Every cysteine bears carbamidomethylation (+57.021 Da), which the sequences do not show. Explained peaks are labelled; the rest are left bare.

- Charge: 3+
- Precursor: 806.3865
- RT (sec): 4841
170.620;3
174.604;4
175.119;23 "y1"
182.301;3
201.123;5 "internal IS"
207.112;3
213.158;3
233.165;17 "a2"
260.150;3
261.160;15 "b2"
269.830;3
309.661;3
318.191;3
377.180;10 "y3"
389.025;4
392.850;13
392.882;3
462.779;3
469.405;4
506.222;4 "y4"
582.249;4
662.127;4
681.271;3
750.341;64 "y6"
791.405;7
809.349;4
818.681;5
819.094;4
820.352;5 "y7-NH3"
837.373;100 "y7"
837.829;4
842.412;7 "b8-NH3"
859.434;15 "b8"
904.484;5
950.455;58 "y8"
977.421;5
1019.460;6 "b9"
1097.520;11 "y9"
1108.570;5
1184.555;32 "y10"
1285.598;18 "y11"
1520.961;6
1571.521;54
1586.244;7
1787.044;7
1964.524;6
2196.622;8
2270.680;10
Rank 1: LFADANNICLTSFISPFESDR [99%]
Modifications: only the fixed ones | Error: +0.3 ppm | Intensity explained: 66% | Cleavages seen: 12 of 20 | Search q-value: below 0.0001 | Organism: Schistosoma mansoni | Neutral mass: 2416.138 Da

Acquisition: Species of origin: Schistosoma mansoni. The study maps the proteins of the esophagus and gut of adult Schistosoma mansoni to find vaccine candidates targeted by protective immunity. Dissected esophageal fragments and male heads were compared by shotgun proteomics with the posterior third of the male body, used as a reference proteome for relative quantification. Adult worms perfused from mice at 45 days, fixed in RNAlater, microdissected; sonicated, RapiGest denaturation, reduction/alkylation, trypsin digestion; nano-LC-MS/MS DDA on Q Exactive HF, Orbitrap Fusion (CID/HCD) or Q Exactive (geLC). Recorded for this sample: material: esophageal fragment; time: adult, 45 days after mouse infection. Digested with trypsin.